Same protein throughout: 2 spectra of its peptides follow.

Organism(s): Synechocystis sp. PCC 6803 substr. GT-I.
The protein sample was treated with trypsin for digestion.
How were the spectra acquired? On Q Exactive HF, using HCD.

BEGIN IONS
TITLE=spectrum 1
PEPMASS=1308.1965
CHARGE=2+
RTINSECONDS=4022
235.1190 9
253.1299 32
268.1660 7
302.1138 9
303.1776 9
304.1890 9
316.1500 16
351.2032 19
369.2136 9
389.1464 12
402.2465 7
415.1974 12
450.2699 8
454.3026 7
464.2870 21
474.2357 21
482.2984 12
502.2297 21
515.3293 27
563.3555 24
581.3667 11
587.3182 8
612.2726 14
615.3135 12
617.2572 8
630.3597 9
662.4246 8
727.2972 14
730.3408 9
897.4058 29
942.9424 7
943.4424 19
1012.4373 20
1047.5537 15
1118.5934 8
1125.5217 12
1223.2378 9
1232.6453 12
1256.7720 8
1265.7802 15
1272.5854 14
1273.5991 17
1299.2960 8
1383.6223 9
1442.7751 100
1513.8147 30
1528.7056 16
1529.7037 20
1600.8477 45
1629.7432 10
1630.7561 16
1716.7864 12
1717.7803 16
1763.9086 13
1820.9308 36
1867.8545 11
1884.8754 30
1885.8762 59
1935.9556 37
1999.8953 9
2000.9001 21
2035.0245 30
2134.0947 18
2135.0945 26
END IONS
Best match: GPLTIVVDGYSAPINAGNFVDLVQR
Posterior probability: 99%
Also possible: none close
Peak assignments: y2 303.18; y3 402.25; y4 515.33; y5 630.36; y9 1047.55; y10 1118.59; y11 1232.65; y13 1442.78; y14 1513.81; y15 1600.85; y16 1763.91; y17 1820.93; y18 1935.96; y19 2035.02; y20 2134.09; b3 268.17; b4 369.21; b5 482.30; b6 581.37; b4-H2O 351.20; b5-H2O 464.29; b6-H2O 563.36; b7-H2O 662.42; a5 454.30; y20 M+1 2135.09

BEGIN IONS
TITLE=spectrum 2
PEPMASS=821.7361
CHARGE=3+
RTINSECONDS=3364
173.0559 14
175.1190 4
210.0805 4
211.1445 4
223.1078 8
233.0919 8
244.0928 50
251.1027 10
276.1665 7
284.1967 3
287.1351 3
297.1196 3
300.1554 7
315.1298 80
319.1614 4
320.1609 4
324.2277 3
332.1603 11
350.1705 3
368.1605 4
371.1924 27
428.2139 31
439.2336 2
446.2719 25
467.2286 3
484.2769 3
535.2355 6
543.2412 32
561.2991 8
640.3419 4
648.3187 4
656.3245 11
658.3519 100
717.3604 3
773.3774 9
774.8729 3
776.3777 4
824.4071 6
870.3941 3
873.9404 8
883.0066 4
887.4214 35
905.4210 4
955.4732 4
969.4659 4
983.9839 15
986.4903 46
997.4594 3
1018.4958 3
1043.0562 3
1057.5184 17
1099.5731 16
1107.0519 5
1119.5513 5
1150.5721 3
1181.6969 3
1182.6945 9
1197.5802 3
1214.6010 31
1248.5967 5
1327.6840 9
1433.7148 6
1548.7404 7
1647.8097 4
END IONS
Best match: YSVFGYVVDGKETLEQLSEGDK
Posterior probability: 99%
Also possible: none close
Peak assignments: y3 319.16; y5 535.24; y6 648.32; y7 776.38; y8 905.42; y9 1018.50; y10 1119.55; y11 1248.60; y13 1433.71; y13^2 717.36; y14 1548.74; y14^2 774.87; y15 1647.81; y15^2 824.41; y16^2 873.94; y17^2 955.47; y18^2 983.98; y19^2 1057.52; y20^2 1107.05; y21^2 1150.57; b2 251.10; b3 350.17; b2-H2O 233.09; b3-H2O 332.16; a2 223.11; int GYV 320.16; int FGY 368.16; int LEQ 371.19; int VFGY 467.23; int LEQL 484.28

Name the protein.
Putative thylakoid lumen peptidyl-prolyl cis-trans isomerase sll0408 (sll0408, Q55118).

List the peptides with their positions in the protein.
GPLTIVVDGYSAPINAGNFVDLVQR (201-225), YSVFGYVVDGKETLEQLSEGDK (340-361).

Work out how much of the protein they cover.
The protein has 379 residues and they cover 47 of them (12%).